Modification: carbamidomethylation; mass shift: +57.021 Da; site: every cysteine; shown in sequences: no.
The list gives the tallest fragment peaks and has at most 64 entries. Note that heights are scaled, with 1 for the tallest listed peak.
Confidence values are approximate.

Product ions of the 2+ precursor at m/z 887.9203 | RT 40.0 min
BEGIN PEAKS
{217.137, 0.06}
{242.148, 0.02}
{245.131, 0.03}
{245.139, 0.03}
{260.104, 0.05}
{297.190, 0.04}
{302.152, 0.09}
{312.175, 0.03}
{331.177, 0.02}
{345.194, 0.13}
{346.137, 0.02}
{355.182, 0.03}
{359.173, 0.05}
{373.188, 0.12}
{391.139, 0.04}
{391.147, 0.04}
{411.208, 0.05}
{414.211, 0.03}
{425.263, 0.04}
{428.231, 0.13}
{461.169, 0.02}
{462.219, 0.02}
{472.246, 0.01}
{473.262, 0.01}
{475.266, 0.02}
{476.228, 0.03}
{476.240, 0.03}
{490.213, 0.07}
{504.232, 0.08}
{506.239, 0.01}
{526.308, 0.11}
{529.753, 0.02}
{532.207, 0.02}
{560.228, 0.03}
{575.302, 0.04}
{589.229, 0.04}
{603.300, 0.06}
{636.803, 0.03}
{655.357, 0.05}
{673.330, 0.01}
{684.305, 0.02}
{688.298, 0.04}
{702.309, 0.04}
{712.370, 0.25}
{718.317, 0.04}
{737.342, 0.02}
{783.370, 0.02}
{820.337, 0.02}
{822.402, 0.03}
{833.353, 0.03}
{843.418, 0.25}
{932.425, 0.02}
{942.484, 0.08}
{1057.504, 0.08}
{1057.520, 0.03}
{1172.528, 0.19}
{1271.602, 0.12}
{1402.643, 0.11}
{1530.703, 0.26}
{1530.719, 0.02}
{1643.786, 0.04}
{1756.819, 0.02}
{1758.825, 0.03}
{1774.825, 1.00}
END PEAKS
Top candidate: MIGAMVDDVMGETLHR
Est. probability: 0.99
Alternatives: nothing close
PTMs: none
Calculated mass: 1773.8212 Da
Precursor mass error: +2.7 ppm
Backbone bonds with an ion: 14 of 15
Order taken from the database: H15-R16
Fragment annotation: 312.18 y2, 425.26 y3, 526.31 y4, 655.36 y5, 712.37 y6, 843.42 y7, 942.48 y8, 1057.50 y9, 1172.53 y10, 1271.60 y11, 1402.64 y12, 737.34 y13++, 1530.70 y14, 1643.79 y15, 822.40 y15++, 245.13 b2, 302.15 b3, 373.19 b4, 504.23 b5, 603.30 b6, 718.32 b7, 833.35 b8, 932.43 b9, 355.18 b4-H2O, 217.14 a2, 345.19 a4, 575.30 a6, 1774.83 precursor, 242.15 internal IGA, 260.10 internal GAM, 359.17 internal GAMV, 461.17 internal MVDD

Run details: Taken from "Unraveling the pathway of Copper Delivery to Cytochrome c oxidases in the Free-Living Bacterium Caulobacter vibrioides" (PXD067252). The material is from Caulobacter vibrioides NA1000. Proteolysis was carried out with trypsin. Instrument | timsTOF Pro.